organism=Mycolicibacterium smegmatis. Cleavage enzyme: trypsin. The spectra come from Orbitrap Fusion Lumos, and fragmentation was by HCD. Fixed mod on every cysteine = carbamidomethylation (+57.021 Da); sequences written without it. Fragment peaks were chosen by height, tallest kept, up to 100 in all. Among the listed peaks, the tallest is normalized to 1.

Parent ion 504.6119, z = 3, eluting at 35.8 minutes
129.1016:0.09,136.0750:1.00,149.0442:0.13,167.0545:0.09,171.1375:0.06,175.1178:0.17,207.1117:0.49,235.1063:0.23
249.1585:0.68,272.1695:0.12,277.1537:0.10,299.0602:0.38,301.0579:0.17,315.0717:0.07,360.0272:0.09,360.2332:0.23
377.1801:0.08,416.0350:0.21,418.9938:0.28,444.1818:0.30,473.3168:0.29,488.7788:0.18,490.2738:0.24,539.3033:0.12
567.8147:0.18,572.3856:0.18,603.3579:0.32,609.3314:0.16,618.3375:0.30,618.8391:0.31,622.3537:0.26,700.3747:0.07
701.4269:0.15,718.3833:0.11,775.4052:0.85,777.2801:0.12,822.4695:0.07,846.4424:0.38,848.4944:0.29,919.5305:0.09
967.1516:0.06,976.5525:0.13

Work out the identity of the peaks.
y1	175.1178
y3	360.2332
y4	473.3168
y5	572.3856
y6	701.4269
y7	848.4944
y8	919.5305
y9	976.5525
y9^2+	488.7788
y10^2+	539.3033
y11^2+	567.8147
y12^2+	618.3375
b2	277.1537
y12-18^2+	609.3314
a2	249.1585
internal TGAF	377.1801
Y immonium	136.0750
y12^2+ isotope	618.8391

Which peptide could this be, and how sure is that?
LYTGTGAFEVIGKR, probability 0.99
Probable co-eluting peptide: YAGDLAFPR (2+, m/z 505.26): b2 235.1063, y2 272.1695, y4 490.2738, y5 603.3579, y6 718.3833, y7 775.4052, y8 846.4424